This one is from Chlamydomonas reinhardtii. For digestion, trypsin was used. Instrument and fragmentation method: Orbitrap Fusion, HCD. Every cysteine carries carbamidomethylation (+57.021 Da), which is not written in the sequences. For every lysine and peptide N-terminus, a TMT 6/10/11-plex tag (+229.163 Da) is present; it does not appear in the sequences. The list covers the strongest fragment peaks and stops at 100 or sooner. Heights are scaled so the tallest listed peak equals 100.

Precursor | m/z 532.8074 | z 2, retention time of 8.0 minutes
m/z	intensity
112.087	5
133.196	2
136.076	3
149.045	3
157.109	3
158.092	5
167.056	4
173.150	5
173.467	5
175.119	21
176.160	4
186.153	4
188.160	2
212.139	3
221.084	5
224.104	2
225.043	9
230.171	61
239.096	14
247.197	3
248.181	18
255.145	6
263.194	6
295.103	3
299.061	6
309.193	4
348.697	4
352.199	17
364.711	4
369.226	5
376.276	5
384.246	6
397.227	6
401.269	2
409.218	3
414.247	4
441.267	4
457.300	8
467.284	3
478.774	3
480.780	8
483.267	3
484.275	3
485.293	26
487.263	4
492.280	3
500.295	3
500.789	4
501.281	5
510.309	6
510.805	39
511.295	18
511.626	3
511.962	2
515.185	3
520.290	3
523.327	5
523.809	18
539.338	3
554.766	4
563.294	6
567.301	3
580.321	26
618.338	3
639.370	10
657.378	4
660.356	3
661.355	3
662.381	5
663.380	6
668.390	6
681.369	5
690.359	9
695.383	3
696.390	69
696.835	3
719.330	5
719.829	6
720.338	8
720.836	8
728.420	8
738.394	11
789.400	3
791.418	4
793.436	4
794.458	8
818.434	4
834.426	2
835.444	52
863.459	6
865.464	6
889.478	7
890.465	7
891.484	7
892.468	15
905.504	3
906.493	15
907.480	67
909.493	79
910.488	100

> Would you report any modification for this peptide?
No modification to report.

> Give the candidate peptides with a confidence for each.
PGTPGGPPR
Posterior probability: 99%
Not ruled out: none close

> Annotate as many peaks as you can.
- 175.119: y1+
- 369.226: y3+
- 483.267: y5+
- 580.321: y6+
- 681.369: y7+
- 738.394: y8+
- 384.246: b2+
- 485.293: b3+
- 639.370: b5+
- 696.390: b6+
- 793.436: b7+
- 157.109: y1-H2O+
- 158.092: y1-NH3+
- 255.145: y2-NH3+
- 352.199: y3-NH3+
- 409.218: y4-NH3+
- 563.294: y6-NH3+
- 467.284: b3-H2O+
- 457.300: a3+
- 668.390: a6+
- 112.087: Imm-R-NH3
- 230.171: intact tag